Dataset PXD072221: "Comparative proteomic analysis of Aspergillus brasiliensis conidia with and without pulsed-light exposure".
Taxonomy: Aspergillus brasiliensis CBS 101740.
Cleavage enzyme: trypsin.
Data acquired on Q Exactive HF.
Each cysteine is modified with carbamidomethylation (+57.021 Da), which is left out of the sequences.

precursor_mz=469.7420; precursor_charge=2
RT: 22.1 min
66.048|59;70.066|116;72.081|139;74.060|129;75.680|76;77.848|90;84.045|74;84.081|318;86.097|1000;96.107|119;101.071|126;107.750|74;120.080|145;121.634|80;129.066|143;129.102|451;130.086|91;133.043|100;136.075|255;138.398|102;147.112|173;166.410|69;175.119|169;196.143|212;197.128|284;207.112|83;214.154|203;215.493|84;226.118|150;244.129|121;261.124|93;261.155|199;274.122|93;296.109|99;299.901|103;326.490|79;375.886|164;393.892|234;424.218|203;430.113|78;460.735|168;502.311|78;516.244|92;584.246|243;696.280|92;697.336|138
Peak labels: 84.045 Q-NH3 immonium; 84.081 K-NH3 immonium; 86.097 L/I immonium; 101.071 a1; 129.102 y1-H2O; 130.086 y1-NH3; 133.043 C(cam) immonium; 136.075 Y immonium; 147.112 y1; 214.154 a2; 244.129 y2-NH3; 261.155 y2; 424.218 y3; 460.735 precursor-H2O++; 584.246 y4; 697.336 y5
Top candidate: QILCYNK
ID confidence: 99%
Alternative assignments: none close
Calculated monoisotopic mass: 937.4691 Da
Mass error: +0.3 ppm
Explained intensity: 52%
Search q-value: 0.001
Protein: Fatty acid synthase subunit alpha (ASPBRDRAFT_205359, A0A1L9UUG5)